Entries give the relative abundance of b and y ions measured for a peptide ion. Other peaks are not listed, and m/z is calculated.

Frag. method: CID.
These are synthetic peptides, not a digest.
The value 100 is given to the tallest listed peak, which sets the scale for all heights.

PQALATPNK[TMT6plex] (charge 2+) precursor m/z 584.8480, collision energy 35
226.12 <27%> [b2]
297.16 <35%> [b3]
344.71 <1%> [y4++]
376.28 <41%> [y1]
380.23 <1%> [y5++]
410.24 <32%> [b4]
436.77 <2%> [y6++]
472.29 <6%> [y7++]
481.28 <42%> [b5]
490.32 <15%> [y2]
536.32 <9%> [y8++]
587.37 <2%> [y3]
679.38 <1%> [b7]
688.42 <100%> [y4]
759.46 <75%> [y5]
793.42 <2%> [b8]
872.54 <28%> [y6]
943.58 <38%> [y7]

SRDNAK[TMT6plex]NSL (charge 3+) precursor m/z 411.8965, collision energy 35
132.10 <6%> [y1]
219.13 <22%> [y2]
244.14 <1%> [b2]
272.63 <5%> [b5++]
333.18 <15%> [y3]
345.72 <3%> [y4++]
359.17 <6%> [b3]
381.24 <4%> [y5++]
438.26 <1%> [y6++]
451.26 <81%> [b6++]
473.21 <4%> [b4]
495.77 <1%> [y7++]
508.28 <100%> [b7++]
544.25 <14%> [b5]
551.79 <100%> [b8++]
573.83 <1%> [y8++]

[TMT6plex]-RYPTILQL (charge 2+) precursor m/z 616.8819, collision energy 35
260.16 <2%> [y2]
373.24 <1%> [y3]
374.22 <4%> [b4++]
386.27 <4%> [b1]
430.76 <8%> [b5++]
486.33 <3%> [y4]
487.31 <25%> [b6++]
549.33 <3%> [b2]
551.33 <100%> [b7++]
684.43 <2%> [y6]
747.44 <2%> [b4]
847.49 <2%> [y7]
860.52 <9%> [b5]
973.60 <17%> [b6]
1101.66 <2%> [b7]

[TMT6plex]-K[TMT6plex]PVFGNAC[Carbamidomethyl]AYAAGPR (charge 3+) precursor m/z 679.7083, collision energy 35
272.17 <3%> [y2]
294.22 <21%> [b1++]
329.19 <7%> [y3]
342.74 <5%> [b2++]
392.28 <35%> [b3++]
400.23 <10%> [y4]
433.20 <5%> [y8++]
465.81 <38%> [b4++]
468.72 <3%> [y9++]
471.27 <16%> [y5]
494.32 <23%> [b5++]
551.34 <51%> [b6++]
554.25 <2%> [y11++]
587.43 <100%> [b1]
627.79 <4%> [y12++]
634.33 <28%> [y6]
666.88 <38%> [b8++]
702.40 <30%> [b9++]
705.37 <30%> [y7]
725.85 <18%> [y14++]
783.55 <27%> [b3]
819.45 <21%> [b11++]
854.97 <13%> [b12++]
865.40 <38%> [y8]
883.48 <13%> [b13++]
930.62 <6%> [b4]
932.00 <13%> [b14++]
936.44 <17%> [y9]
987.64 <4%> [b5]
1050.48 <10%> [y10]
1101.68 <3%> [b6]
1107.50 <22%> [y11]
1172.72 <4%> [b7]
1254.57 <15%> [y12]
1353.64 <2%> [y13]
1450.69 <24%> [y14]

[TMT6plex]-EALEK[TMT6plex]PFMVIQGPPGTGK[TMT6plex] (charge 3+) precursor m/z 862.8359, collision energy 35
344.71 <4%> [y5++]
359.21 <5%> [b1]
376.28 <4%> [y1]
393.24 <14%> [y6++]
430.25 <4%> [b2]
433.30 <6%> [y2]
515.32 <12%> [b5++]
534.34 <3%> [y3]
542.32 <2%> [y9++]
543.33 <6%> [b3]
563.85 <3%> [b6++]
591.37 <8%> [y4]
591.86 <3%> [y10++]
637.38 <11%> [b7++]
672.38 <11%> [b4]
688.42 <31%> [y5]
702.90 <36%> [b8++]
730.91 <2%> [y12++]
752.44 <100%> [b9++]
779.44 <2%> [y13++]
785.47 <56%> [y6]
808.98 <96%> [b10++]
842.49 <60%> [y7]
873.01 <41%> [b11++]
901.52 <70%> [b12++]
950.04 <5%> [b13++]
958.07 <13%> [y14++]
970.55 <18%> [y8]
998.57 <2%> [b14++]
1022.59 <5%> [y15++]
1027.08 <3%> [b15++]
1029.63 <7%> [b5]
1077.61 <9%> [b16++]
1079.13 <6%> [y16++]
1083.64 <12%> [y9]
1106.12 <3%> [b17++]
1114.65 <2%> [y17++]
1182.70 <4%> [y10]
1313.74 <2%> [y11]
1404.80 <1%> [b8]
1460.81 <1%> [y12]
1503.86 <4%> [b9]
1557.87 <3%> [y13]
1616.95 <4%> [b10]
1745.01 <2%> [b11]
1802.03 <7%> [b12]

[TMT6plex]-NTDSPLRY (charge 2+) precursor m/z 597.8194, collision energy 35
338.18 <1%> [y2]
344.21 <3%> [b1]
445.26 <2%> [b2]
507.28 <22%> [b7++]
548.32 <5%> [y4]
560.29 <100%> [b3]
635.35 <91%> [y5]
647.32 <13%> [b4]
750.38 <1%> [y6]
851.43 <3%> [y7]
857.46 <7%> [b6]

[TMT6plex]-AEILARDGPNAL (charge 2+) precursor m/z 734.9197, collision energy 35
301.21 <13%> [b1]
414.23 <2%> [y4]
430.25 <47%> [b2]
442.28 <9%> [b6++]
463.76 <15%> [y9++]
471.26 <9%> [y5]
499.80 <100%> [b7++]
528.31 <7%> [b8++]
543.33 <35%> [b3]
576.83 <8%> [b9++]
586.28 <2%> [y6]
633.85 <53%> [b10++]
656.42 <46%> [b4]
669.37 <42%> [b11++]
727.46 <19%> [b5]
742.38 <8%> [y7]
813.42 <26%> [y8]
883.56 <5%> [b6]
926.51 <41%> [y9]
998.58 <36%> [b7]
1039.59 <49%> [y10]
1055.60 <6%> [b8]
1168.63 <29%> [y11]
1266.70 <1%> [b10]

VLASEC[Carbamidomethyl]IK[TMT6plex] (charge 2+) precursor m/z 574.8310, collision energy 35
213.16 <13%> [b2]
284.20 <8%> [b3]
371.23 <8%> [b4]
376.28 <100%> [y1]
389.72 <5%> [y4++]
433.24 <8%> [y5++]
468.75 <32%> [y6++]
489.36 <40%> [y2]
500.27 <15%> [b5]
525.30 <12%> [y7++]
649.39 <64%> [y3]
660.30 <13%> [b6]
773.39 <24%> [b7]
778.43 <21%> [y4]
865.47 <34%> [y5]
936.50 <26%> [y6]

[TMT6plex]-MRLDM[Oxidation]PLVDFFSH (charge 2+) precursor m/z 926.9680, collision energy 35
361.21 <1%> [b1]
390.18 <6%> [y3]
517.31 <3%> [b2]
537.25 <35%> [y4]
551.80 <3%> [b7++]
601.34 <6%> [b8++]
630.40 <3%> [b3]
652.27 <22%> [y5]
658.85 <36%> [b9++]
732.38 <12%> [b10++]
745.42 <100%> [b4]
746.87 <26%> [y12++]
751.34 <9%> [y6]
805.92 <31%> [b11++]
849.43 <45%> [b12++]
864.43 <6%> [y7]
892.46 <19%> [b5]
961.48 <16%> [y8]
1102.60 <6%> [b7]
1108.51 <31%> [y9]
1201.66 <21%> [b8]
1223.54 <2%> [y10]
1316.69 <46%> [b9]
1336.62 <2%> [y11]
1463.76 <8%> [b10]
1492.73 <1%> [y12]
1610.83 <16%> [b11]
1697.86 <13%> [b12]

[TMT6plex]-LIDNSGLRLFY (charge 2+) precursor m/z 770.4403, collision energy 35
329.15 <3%> [y2]
343.25 <20%> [b1]
428.24 <4%> [y7++]
456.34 <15%> [b2]
485.26 <1%> [y8++]
549.83 <18%> [b8++]
571.37 <93%> [b3]
598.33 <3%> [y4]
599.32 <2%> [y10++]
606.37 <8%> [b9++]
679.90 <38%> [b10++]
685.41 <8%> [b4]
711.42 <4%> [y5]
829.46 <5%> [b6]
855.47 <6%> [y7]
942.55 <5%> [b7]
969.52 <100%> [y8]
1084.54 <26%> [y9]
1197.63 <14%> [y10]